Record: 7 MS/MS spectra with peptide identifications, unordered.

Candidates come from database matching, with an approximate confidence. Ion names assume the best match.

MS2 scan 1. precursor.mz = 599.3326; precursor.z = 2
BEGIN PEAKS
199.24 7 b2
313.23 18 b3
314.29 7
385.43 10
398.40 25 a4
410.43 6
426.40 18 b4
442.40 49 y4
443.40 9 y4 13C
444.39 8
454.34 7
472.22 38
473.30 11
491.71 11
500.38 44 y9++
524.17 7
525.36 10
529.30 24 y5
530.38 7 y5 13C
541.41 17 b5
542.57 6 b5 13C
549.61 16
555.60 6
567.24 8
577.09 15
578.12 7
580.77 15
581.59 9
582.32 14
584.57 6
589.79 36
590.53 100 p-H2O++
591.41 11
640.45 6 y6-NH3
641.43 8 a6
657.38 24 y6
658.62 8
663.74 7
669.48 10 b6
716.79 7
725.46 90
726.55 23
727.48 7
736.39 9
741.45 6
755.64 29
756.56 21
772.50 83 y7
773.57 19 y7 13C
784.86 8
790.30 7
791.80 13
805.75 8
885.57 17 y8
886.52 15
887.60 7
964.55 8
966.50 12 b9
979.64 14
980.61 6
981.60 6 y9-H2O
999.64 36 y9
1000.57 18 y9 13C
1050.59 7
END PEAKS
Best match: VVNIDQSPIGR
Match probability: 0.99
Next best: -
Modifications: none
Calculated mass: 1196.6513 Da
Backbone bonds with an ion: 7 of 10
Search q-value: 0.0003

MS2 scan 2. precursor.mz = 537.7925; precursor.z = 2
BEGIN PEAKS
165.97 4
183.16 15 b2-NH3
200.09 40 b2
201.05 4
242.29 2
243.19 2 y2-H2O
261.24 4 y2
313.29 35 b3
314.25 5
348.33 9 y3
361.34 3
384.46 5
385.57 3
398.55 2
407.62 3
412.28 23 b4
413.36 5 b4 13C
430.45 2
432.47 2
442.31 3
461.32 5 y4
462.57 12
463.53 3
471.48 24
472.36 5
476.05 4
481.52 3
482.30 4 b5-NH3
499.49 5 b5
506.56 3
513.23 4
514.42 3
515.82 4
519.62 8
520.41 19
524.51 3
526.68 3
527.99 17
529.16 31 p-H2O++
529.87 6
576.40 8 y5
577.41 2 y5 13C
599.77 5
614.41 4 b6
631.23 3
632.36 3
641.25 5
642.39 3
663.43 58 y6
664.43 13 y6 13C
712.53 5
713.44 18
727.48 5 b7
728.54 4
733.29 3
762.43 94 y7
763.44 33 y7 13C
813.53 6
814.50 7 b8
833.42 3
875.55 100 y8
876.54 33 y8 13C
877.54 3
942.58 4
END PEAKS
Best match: AQIVSDLSNK
Match probability: 0.99
Next best: -
Modifications: none
Calculated mass: 1073.5717 Da
Backbone bonds with an ion: 7 of 9
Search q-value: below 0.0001

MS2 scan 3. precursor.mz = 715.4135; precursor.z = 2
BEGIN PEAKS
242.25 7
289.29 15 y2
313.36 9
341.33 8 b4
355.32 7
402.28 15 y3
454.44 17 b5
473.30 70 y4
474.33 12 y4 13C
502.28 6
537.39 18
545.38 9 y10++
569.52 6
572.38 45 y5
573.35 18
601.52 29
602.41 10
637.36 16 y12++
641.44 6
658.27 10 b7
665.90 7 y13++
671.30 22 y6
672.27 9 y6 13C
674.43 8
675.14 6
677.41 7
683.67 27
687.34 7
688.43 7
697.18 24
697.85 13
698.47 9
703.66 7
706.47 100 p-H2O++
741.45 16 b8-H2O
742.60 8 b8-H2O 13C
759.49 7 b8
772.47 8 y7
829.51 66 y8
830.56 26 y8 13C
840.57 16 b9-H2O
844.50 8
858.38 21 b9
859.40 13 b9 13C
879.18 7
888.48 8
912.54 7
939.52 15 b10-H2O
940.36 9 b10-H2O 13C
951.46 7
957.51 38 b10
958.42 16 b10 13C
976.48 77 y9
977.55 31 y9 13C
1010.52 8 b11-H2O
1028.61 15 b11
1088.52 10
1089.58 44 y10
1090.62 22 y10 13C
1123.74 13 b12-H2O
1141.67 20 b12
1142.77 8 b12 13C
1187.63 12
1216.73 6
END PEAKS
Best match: VGALLM[+15.9949]GTVVAINR
Match probability: 0.99
Next best: -
Modifications: oxidation on M6
Calculated mass: 1428.8123 Da
Backbone bonds with an ion: 11 of 13
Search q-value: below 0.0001

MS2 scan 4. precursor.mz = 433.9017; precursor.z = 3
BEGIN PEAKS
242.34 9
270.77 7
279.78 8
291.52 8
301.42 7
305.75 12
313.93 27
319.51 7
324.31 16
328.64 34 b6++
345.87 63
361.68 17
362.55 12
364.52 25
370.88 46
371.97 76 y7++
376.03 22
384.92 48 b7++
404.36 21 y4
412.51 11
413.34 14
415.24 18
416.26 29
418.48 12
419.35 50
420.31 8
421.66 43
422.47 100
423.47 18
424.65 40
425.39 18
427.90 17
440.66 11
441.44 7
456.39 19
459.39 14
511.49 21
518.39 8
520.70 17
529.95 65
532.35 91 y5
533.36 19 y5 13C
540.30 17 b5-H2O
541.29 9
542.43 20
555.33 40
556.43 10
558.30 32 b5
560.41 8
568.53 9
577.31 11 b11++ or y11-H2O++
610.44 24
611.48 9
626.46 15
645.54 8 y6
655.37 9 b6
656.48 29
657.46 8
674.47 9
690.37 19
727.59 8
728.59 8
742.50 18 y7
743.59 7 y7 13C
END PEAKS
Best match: QSVDQPIQTGVK
Match probability: 0.90
Next best: -
Modifications: none
Calculated mass: 1298.6830 Da
Backbone bonds with an ion: 4 of 11
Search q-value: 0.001

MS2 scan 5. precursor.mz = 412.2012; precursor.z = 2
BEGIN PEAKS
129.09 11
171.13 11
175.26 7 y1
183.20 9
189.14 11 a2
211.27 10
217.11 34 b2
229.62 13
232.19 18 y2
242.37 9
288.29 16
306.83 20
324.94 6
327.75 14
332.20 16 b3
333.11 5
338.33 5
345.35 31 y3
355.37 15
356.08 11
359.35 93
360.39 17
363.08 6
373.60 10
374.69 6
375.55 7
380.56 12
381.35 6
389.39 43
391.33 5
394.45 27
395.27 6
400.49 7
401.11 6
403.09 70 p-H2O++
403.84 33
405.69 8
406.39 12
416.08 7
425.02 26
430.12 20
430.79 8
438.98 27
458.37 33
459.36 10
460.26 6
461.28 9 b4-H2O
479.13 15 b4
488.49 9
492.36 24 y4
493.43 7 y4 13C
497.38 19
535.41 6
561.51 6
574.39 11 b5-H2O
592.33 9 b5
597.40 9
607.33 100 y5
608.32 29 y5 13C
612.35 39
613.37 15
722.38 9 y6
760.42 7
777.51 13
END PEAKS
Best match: TDDFIGR
Match probability: 0.99
Next best: -
Modifications: none
Calculated mass: 822.3872 Da
Backbone bonds with an ion: 6 of 6
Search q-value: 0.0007

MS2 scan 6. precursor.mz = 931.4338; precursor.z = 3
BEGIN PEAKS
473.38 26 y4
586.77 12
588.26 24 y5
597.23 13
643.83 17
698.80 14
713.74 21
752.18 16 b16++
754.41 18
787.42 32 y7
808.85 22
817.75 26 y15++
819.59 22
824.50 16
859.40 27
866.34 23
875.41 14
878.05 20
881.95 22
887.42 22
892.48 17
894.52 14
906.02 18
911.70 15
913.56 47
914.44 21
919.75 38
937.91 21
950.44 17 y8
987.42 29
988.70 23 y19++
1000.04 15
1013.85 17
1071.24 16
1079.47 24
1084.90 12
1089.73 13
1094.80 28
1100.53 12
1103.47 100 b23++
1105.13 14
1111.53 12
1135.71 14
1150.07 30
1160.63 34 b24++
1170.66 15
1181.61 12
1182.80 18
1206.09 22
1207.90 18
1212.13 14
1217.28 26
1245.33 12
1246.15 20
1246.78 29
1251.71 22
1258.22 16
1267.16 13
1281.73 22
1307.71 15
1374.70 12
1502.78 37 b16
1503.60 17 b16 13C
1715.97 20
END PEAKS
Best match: SVSSAGDVNGDGLDDLIVGAYQADPDNK
Match probability: 0.90
Next best: -
Modifications: none
Calculated mass: 2791.2784 Da
Backbone bonds with an ion: 7 of 27
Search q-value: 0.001

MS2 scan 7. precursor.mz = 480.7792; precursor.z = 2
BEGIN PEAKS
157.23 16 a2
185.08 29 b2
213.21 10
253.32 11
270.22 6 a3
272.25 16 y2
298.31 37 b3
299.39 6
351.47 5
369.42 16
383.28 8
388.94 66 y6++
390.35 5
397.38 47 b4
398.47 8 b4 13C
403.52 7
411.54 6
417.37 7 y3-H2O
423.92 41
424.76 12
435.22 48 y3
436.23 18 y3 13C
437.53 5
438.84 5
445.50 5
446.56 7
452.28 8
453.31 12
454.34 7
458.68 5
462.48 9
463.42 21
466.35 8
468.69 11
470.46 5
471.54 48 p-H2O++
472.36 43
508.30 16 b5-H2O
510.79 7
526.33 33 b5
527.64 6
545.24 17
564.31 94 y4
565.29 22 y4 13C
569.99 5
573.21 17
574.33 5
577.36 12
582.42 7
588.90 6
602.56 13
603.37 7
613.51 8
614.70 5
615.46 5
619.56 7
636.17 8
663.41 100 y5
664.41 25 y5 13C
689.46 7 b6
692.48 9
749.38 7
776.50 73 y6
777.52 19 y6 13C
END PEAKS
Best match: ALLVEYPR
Match probability: 0.99
Next best: -
Modifications: none
Calculated mass: 959.5440 Da
Backbone bonds with an ion: 5 of 7
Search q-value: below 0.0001

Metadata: The study's record names Bathymodiolus thermophilus and Bathymodiolus azoricus. Experimental condition: material: gill tissue. Protease used: trypsin. Fragments were measured at unit resolution, so match them within 0.5 m/z.